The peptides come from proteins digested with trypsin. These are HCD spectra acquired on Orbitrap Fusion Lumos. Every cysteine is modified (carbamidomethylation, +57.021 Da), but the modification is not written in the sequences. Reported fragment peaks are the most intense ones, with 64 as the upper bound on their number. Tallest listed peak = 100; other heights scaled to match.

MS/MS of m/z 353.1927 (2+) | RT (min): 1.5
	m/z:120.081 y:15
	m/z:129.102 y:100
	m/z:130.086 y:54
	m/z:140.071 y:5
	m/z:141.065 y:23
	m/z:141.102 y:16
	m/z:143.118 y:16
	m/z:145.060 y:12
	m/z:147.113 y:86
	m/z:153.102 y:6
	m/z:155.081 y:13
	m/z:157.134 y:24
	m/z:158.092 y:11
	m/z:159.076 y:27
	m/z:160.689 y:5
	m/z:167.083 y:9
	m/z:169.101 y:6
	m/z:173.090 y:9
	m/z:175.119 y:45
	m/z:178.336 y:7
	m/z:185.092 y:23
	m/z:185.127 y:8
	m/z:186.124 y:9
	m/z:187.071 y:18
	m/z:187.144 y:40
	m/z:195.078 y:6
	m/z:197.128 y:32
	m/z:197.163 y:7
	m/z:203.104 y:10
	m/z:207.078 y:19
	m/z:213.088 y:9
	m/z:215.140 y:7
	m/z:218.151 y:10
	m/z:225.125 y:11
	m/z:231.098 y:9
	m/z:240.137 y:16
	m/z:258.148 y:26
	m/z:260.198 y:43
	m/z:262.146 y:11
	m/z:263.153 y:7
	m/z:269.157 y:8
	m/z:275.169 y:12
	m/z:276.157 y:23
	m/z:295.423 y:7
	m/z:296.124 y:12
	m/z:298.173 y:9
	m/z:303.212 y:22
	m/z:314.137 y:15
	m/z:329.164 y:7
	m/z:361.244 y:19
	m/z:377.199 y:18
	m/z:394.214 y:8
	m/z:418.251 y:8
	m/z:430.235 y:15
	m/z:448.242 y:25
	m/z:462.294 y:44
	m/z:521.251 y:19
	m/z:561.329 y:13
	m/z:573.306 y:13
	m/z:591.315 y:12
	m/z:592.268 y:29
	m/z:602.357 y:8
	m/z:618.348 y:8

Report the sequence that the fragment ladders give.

Neutral mass 704.371 Da (precursor m/z 353.1927, 2+).

y series read C-terminus first; origin at water plus a proton (19.018):
y1 147.113: +128.095 = K
y2 276.157: +129.044 = E
y3 377.199: +101.042 = T
y4 448.242: +71.043 = A
y5 561.329: +113.087 = L/I
y6 618.348: +57.019 = G
Final y -> MH+: 87.03 = S

Starting from a proton (1.007), the b series reads from the N-terminus:
b2 145.060: +144.053 = a gap (could be G + S, in either order)
b3 258.148: +113.088 = L/I
b5 430.235: +172.087 = a gap (could be A + T, in either order)
Interval from the last b ion to the full peptide (MH+ less H2O): 257.13 = a gap (could be A + W, or E + K, or R + T, in either order)

With a calculated mass of 704.370 Da, SGLATEK is the matched peptide. The ladders do not distinguish L from I.

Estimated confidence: 0.99
Annotation: 129.102 -> y1-H2O | 130.086 -> y1-NH3 | 145.060 -> b2 | 147.113 -> y1 | 240.137 -> b3-H2O | 258.148 -> b3 | 276.157 -> y2 | 377.199 -> y3 | 430.235 -> b5 | 448.242 -> y4 | 561.329 -> y5 | 618.348 -> y6